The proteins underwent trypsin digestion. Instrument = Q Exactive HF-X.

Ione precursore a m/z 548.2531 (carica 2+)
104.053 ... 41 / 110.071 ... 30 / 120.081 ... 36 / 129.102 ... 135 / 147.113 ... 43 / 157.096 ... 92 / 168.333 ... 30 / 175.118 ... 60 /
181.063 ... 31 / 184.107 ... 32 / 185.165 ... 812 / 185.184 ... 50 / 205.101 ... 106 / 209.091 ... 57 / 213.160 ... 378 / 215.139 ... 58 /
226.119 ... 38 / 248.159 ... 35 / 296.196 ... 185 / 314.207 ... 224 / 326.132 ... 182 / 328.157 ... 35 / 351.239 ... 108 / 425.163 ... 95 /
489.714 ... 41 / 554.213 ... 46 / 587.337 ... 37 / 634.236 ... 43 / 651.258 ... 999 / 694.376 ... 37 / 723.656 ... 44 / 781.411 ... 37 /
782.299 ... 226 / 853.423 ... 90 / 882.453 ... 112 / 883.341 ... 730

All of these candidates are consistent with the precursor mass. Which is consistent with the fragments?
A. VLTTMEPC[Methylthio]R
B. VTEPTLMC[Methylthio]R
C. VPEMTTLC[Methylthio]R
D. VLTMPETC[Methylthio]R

The answer is D. Ion matches (b and y): 5 for A, 1 for B, 1 for C and 9 for D.

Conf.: confident
Assigned peaks: y1 175.118, y3 425.163, y4 554.213, y5 651.258, y5++ 326.132, y6 782.299, y7 883.341, b2 213.160, b3 314.207, y5-NH3 634.236, y8-H2O++ 489.714, b3-H2O 296.196, a2 185.165, int LT 215.139, imm. M 104.053